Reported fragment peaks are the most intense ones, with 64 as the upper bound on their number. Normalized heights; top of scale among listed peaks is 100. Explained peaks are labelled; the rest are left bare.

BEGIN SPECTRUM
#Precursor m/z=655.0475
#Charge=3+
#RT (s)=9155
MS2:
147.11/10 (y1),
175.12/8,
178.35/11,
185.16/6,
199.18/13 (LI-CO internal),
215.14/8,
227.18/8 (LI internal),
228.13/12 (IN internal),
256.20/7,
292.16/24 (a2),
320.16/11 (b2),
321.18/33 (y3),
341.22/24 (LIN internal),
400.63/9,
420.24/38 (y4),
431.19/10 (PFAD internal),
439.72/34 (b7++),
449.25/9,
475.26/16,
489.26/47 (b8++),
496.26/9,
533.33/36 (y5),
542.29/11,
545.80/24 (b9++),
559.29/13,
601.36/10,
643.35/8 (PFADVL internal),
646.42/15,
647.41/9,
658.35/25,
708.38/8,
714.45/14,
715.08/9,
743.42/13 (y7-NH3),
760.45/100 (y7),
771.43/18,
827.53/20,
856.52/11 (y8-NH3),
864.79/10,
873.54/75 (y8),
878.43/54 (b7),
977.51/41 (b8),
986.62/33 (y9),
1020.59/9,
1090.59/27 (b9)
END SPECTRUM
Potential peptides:
  (+57.02)-VYKPFADVLINLLVSSK | 50%
Neutral mass: 1962.121 Da

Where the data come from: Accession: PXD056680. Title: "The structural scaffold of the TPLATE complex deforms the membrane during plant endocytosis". Origin (species): Arabidopsis thaliana. The peptides result from digestion with trypsin.